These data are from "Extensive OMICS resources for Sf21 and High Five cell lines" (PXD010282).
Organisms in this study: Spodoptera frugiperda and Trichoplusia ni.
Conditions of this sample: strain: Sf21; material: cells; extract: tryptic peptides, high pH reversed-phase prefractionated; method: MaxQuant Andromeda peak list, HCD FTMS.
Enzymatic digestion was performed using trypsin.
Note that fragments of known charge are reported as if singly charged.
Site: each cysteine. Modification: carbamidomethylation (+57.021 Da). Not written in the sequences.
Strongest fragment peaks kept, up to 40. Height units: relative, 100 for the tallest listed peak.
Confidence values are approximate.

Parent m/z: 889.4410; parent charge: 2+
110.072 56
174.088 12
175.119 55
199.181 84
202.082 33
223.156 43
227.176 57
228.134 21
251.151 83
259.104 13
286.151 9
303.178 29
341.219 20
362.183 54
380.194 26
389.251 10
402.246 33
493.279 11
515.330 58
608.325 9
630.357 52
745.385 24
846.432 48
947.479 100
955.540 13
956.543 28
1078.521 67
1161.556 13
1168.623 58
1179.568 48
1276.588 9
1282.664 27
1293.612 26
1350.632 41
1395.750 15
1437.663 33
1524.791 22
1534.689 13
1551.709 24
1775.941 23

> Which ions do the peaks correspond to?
{"174.088": "internal NS-CO", "175.119": "y1", "199.181": "a2", "202.082": "internal NS", "227.176": "b2", "228.134": "internal LN", "259.104": "internal NSG", "286.151": "y2-NH3", "303.178": "y2", "341.219": "b3", "402.246": "y3", "515.330": "y4", "630.357": "y5", "745.385": "y6", "846.432": "y7", "947.479": "y8", "1078.521": "y9", "1161.556": "y10-H2O", "1179.568": "y10", "1276.588": "y11-NH3", "1293.612": "y11", "1350.632": "y12", "1437.663": "y13", "1534.689": "y14-NH3", "1551.709": "y14"}

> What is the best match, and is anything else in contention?
ILNSGNTMTTDDIVQR, probability 99%

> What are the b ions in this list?
b2 and b3.

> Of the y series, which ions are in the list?
y1, y2, y3, y4, y5, y6, y7, y8, y9, y10, y11, y12, y13 and y14.

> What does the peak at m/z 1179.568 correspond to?
The identity of the m/z 1179.568 peak is y10: the last 10 residues (TMTTDDIVQR), charge 1+.

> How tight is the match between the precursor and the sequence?
The error is -0.1 ppm, given a calculated m/z of 889.4411.